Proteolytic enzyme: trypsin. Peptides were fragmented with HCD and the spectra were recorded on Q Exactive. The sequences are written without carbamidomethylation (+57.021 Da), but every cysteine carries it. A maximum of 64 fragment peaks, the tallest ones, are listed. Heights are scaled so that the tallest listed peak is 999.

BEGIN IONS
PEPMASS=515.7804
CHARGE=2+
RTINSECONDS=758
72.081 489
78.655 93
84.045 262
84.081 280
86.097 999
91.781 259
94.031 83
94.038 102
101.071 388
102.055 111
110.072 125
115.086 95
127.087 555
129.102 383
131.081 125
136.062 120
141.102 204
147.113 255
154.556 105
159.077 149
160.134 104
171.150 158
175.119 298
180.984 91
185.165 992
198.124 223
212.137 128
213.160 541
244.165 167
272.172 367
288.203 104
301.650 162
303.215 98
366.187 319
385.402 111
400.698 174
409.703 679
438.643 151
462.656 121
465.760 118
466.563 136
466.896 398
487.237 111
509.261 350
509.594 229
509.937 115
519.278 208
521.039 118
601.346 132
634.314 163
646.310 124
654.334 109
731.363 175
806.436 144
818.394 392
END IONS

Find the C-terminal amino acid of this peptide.
The residue is lysine (K).

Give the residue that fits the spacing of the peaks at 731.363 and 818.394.
The gap amounts to 87.031; the matching residue is serine (S) at residue mass 87.032.

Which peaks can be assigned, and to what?
y1 +K = 147.113; y2 +R = 303.215; y5 +SED = 634.314; y6 +P = 731.363; y6++ = 366.187; y7 +S = 818.394; y7++ = 409.703; b2 +VI = 213.160; y1-H2O = 129.102; y7-H2O++ = 400.698; a2 = 185.165; immonium V = 72.081; immonium E-H2O = 84.045; immonium K-NH3 = 84.081; immonium L/I = 86.097; immonium E = 102.055

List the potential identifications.
VISPSEDRK (0.99)

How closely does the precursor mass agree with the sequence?
Against the calculated m/z of 515.7800, the error is +0.8 ppm.